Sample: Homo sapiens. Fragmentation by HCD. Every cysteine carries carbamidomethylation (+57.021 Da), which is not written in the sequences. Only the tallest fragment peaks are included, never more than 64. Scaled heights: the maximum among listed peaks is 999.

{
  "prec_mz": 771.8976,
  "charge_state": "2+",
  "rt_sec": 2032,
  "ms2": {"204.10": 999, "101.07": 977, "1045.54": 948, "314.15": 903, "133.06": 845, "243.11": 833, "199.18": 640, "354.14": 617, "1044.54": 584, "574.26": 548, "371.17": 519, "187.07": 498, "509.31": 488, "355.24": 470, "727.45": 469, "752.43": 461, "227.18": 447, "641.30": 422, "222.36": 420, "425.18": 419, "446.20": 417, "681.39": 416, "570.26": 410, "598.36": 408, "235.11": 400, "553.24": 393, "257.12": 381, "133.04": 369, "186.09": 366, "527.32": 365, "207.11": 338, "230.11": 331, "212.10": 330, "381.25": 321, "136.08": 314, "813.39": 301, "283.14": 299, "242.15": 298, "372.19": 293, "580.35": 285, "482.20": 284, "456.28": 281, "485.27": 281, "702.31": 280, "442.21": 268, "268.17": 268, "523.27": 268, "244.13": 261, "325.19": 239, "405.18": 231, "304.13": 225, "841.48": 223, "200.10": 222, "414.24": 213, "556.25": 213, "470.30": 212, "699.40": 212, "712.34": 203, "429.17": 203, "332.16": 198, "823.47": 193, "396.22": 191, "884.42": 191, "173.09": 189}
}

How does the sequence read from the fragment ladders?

The precursor's neutral mass is 1541.781 Da, given m/z 771.8976 and charge 2+.

y series (read from the C-terminus; start 19.018, water plus a proton):
y1 133.06: +114.04 = N
y2 204.10: +71.04 = A
y3 332.16: +128.06 = Q
y 446.20: +114.04 = maybe N, or G + G
y 574.26: +128.06 = Q
y 702.31: +128.05 = Q
Difference between MH+ and the last y ion: 840.48 = a gap (residues unknown)

Take a proton (1.007) as the start and read the b series from the N-terminus:
b2 227.18: +226.17 = maybe L/I + L/I
b3 355.24: +128.06 = Q
b4 456.28: +101.04 = T
b5 527.32: +71.04 = A
b6 598.36: +71.04 = A
b7 699.40: +101.04 = T
b9 841.48: +142.08 = maybe A + A

Reading, N- to C-terminus: [226.17]QTAAT[142.08]QQ[114.04]QAN (unresolved stretches are given as masses).

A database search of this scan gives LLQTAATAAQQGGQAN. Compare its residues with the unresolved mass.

226.17 = LL (calculated 226.168)
142.08 = AA (calculated 142.074)
114.04 = GG (calculated 114.043)
Total: 1541.780 Da calculated, 1541.781 Da from the precursor.

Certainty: 99%
Fragment ions:
133.06	y1
204.10	y2
332.16	y3
446.20	y5
574.26	y6
702.31	y7
227.18	b2
355.24	b3
456.28	b4
527.32	b5
598.36	b6
699.40	b7
841.48	b9
186.09	y2-H2O
187.07	y2-NH3
314.15	y3-H2O
371.17	y4-H2O
429.17	y5-NH3
509.31	b5-H2O
580.35	b6-H2O
681.39	b7-H2O
752.43	b8-H2O
823.47	b9-H2O
199.18	a2
243.11	int(QGG)
244.13	int(TAA)
257.12	int(GQA)
372.19	int(QTAA)
414.24	int(LQTA)
101.07	imm Q